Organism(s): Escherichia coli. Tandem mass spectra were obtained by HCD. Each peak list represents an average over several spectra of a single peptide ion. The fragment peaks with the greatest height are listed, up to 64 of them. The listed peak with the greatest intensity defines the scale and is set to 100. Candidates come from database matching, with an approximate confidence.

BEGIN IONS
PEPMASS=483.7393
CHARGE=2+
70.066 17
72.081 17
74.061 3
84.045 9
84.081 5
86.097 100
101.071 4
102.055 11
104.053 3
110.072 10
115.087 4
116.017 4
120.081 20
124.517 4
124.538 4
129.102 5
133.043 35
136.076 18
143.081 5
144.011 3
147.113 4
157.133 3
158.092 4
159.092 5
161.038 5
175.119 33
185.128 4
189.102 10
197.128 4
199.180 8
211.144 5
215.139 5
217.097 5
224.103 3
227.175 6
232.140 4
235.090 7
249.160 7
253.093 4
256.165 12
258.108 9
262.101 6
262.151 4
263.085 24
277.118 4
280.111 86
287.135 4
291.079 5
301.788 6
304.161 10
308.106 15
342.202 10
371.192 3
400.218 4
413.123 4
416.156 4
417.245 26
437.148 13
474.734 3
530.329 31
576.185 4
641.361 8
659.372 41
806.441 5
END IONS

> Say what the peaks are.
175.12 -> y1, 304.16 -> y2, 417.25 -> y3, 530.33 -> y4, 659.37 -> y5, 806.44 -> y6, 308.11 -> b2, 437.15 -> b3, 158.09 -> y1-17, 287.14 -> y2-17, 400.22 -> y3-17, 641.36 -> y5-18, 133.04 -> a1, 280.11 -> a2, 474.73 -> p-18(2+), 199.18 -> internal IL-28, 227.18 -> internal IL, 277.12 -> internal FE, 84.05 -> immonium E-18, 86.10 -> immonium L/I, 102.06 -> immonium E, 120.08 -> immonium F

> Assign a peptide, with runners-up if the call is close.
C[+57.0215]FEILER
ID confidence: near certain
Lower-ranked matches: n/a

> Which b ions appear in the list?
b2 and b3.

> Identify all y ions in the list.
y1, y2, y3, y4, y5 and y6.

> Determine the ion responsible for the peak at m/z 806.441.
At m/z 806.441: y6, corresponding to the last 6 residues (FEILER), charge 1+.